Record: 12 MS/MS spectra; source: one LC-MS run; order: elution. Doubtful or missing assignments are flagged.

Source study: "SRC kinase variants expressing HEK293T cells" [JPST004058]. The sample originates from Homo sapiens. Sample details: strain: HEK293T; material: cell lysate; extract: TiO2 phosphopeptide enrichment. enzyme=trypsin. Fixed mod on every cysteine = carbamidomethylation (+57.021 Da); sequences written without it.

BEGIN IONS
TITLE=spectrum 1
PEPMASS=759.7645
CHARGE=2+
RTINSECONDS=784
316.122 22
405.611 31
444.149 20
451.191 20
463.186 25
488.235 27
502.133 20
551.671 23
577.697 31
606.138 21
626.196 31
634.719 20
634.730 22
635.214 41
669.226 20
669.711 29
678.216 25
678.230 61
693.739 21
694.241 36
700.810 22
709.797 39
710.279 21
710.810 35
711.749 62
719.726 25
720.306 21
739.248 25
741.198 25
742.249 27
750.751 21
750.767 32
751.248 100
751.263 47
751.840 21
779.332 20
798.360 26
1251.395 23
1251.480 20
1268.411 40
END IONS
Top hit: no peptide assigned

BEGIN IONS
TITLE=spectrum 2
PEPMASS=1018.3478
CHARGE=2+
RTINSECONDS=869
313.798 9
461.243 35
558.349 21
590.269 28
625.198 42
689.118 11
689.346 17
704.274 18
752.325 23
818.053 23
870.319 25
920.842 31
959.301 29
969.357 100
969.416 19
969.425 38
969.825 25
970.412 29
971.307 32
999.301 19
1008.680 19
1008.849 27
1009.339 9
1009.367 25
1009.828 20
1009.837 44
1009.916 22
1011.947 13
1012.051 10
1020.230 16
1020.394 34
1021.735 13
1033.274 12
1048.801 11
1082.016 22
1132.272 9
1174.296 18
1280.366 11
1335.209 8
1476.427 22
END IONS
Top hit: none found

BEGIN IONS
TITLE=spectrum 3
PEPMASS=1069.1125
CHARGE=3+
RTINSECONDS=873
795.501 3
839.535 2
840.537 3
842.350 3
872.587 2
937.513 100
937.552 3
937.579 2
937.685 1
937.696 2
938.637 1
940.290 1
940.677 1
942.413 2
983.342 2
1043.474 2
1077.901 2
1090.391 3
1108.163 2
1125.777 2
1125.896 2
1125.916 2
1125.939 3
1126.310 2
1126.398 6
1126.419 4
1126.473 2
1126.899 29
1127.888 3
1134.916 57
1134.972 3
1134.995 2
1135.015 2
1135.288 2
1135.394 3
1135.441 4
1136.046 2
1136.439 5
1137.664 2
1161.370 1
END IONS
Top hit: no reliable match

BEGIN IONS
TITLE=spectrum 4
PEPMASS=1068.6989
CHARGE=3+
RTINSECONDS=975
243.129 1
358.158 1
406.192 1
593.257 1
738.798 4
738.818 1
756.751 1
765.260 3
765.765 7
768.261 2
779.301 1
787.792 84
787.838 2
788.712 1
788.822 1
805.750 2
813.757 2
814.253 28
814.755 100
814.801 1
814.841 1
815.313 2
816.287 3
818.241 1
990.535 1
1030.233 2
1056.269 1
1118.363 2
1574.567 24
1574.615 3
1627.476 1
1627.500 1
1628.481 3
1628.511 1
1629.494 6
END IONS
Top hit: no peptide assigned

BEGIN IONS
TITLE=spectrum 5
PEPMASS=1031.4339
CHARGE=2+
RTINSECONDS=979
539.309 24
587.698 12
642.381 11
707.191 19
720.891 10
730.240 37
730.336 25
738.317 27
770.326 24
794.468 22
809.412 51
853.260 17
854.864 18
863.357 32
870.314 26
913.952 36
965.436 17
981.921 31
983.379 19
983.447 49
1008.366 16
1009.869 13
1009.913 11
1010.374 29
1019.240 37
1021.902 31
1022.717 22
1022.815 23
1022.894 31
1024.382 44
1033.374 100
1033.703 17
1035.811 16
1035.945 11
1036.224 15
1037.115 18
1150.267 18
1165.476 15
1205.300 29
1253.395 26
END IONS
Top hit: unknown

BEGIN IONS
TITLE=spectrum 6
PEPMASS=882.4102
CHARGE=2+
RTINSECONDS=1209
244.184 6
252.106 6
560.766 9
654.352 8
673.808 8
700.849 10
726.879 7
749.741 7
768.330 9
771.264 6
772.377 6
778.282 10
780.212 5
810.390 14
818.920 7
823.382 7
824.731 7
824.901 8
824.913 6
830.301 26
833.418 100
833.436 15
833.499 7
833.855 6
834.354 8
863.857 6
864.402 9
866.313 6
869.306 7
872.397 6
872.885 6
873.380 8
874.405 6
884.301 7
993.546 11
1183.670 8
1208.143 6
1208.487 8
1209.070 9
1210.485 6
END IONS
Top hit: no reliable match

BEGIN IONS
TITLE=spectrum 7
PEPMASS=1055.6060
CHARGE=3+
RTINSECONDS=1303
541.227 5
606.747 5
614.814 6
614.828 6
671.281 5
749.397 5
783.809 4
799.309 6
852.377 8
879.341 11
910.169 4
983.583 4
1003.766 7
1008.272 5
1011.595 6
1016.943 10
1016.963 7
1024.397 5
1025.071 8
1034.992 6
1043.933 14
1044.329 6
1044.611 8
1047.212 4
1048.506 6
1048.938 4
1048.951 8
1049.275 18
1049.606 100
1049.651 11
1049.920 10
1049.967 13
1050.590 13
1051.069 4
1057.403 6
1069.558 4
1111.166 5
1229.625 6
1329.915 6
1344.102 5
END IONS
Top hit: unidentified

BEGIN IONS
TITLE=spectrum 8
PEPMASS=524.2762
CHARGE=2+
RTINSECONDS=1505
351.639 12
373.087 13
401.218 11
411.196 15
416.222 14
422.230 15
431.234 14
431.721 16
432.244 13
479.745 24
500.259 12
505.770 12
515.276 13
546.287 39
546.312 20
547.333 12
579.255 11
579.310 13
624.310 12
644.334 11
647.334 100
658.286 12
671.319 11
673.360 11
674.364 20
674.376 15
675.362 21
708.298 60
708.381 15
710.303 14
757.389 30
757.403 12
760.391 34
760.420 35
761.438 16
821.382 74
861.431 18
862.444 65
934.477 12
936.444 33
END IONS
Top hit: LLIEM(ox)EQR (75%)
Fragment annotation:
y6²⁺: 411.196
prec-H2O²⁺: 515.276
y4: 579.255
y5: 708.298
y6-CH4SO: 757.389
y6: 821.382

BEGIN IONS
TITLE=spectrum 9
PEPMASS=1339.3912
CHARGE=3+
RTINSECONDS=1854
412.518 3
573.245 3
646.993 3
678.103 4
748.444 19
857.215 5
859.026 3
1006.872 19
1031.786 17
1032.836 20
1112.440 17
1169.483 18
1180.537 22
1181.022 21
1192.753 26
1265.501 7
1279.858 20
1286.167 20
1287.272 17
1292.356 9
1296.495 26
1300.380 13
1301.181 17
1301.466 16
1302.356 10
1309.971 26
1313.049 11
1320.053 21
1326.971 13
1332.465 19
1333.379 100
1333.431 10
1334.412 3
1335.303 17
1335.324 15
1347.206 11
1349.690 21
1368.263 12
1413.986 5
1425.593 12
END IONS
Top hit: unassigned

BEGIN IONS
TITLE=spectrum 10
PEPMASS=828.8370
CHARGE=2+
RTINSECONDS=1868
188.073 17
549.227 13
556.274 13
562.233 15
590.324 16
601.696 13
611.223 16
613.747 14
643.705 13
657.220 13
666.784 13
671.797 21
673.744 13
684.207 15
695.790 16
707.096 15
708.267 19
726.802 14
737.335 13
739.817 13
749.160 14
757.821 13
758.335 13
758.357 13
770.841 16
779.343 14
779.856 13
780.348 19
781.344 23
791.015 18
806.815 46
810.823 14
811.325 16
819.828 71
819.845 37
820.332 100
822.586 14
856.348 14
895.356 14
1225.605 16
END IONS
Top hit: unknown

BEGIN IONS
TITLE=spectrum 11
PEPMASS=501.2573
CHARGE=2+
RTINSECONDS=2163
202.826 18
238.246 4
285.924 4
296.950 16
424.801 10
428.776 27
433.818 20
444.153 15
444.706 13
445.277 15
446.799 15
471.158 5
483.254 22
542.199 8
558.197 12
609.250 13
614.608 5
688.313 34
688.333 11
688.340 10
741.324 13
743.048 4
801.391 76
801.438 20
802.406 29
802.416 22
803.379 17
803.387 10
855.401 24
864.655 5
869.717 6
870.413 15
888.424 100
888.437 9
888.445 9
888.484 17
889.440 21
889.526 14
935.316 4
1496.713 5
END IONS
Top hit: LSIY(ph)NALK (90%)
Fragment annotation:
int SIY(ph): 444.153
y4: 445.277
int IY(ph)NA: 542.199
int SIY(ph)N: 558.197
y5: 688.313
y6: 801.391
b7: 855.401
y7-H2O: 870.413
y7: 888.424

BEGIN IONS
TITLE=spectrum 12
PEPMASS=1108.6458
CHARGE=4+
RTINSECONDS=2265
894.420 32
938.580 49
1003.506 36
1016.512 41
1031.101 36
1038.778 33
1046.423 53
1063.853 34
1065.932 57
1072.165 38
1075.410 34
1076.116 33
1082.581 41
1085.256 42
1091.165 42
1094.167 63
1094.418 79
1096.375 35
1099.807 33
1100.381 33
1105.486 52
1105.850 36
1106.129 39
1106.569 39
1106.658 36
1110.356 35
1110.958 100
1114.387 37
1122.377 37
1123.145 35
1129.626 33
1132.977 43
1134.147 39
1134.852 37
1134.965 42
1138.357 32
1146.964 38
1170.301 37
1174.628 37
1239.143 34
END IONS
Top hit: no peptide assigned